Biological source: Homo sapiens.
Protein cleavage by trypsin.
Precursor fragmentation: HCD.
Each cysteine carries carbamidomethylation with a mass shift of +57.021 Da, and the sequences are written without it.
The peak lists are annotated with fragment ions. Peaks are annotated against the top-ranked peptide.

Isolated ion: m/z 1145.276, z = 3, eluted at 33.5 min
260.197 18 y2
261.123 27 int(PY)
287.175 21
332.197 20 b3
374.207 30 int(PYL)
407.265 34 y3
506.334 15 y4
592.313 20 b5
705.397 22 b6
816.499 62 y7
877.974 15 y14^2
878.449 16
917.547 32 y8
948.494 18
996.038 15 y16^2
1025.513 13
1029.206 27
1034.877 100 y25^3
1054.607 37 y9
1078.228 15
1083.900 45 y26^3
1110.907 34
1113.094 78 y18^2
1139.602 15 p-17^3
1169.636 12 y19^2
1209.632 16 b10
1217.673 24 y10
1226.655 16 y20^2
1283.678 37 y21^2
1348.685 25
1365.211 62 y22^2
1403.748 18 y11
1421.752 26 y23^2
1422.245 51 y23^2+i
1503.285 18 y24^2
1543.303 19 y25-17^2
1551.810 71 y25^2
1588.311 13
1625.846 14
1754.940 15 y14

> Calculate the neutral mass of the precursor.
3432.806 Da, from (m/z − 1.00728) × 3.

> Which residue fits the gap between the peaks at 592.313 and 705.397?
The difference is 113.084, which corresponds to leucine or isoleucine (L/I), residue mass 113.084.

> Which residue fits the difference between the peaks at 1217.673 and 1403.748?
They sit 186.075 apart, and that matches tryptophan (W) (residue mass 186.079).

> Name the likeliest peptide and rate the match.
  IAFPYLYNNLPHHVHLTWYHTPNVVFIK 99%